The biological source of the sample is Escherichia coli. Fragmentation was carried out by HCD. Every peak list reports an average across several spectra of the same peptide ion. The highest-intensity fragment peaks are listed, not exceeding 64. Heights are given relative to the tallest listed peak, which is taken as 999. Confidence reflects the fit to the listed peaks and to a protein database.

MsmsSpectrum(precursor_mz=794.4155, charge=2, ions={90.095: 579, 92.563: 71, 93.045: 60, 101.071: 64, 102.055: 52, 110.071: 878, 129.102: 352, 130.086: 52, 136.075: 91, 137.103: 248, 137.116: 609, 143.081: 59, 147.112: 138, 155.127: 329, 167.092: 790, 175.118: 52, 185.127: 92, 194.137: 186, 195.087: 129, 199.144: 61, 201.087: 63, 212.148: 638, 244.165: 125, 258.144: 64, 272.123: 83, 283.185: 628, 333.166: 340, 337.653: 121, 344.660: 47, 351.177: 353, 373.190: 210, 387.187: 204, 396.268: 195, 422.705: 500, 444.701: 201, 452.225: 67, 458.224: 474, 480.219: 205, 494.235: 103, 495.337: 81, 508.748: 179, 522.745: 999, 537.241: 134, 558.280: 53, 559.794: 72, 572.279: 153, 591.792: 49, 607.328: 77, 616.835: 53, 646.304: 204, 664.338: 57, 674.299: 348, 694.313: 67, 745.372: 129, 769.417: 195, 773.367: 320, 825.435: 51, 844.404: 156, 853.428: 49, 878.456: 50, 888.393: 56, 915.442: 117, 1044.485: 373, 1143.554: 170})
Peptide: GVH[+57.0215]EGHVAAEVIAGK[+57.0215]
Confidence: 75%
Next best: GVH[+57.0215]EGHVAAE[+57.0215]VIAGK 20%
Localization is not certain.
Source protein: Dihydrolipoyl dehydrogenase (lpdA, P0A9P0)
Protein's organism: Escherichia coli
Peaks accounted for, taking the likeliest candidate: 522.75 b10++, 110.07 immonium H, 167.09 internal GH-CO, 422.71 b8++, 458.22 b9++, 1044.49 b10+, 351.18 b3+, 129.10 a2+, 674.30 b6+, 333.17 b3-H2O+, 773.37 b7+, 480.22 b4+, 646.30 a6+, 387.19 b7++, 1143.55 b11+, 844.40 b8+, 572.28 b11++, 537.24 b5+, 195.09 internal GH, 745.37 a7+, 915.44 b9+, 185.13 internal IA, 272.12 internal AAE, 452.23 a4+, 201.09 internal AE, 143.08 internal AA, 664.34 b13++, 102.06 immonium E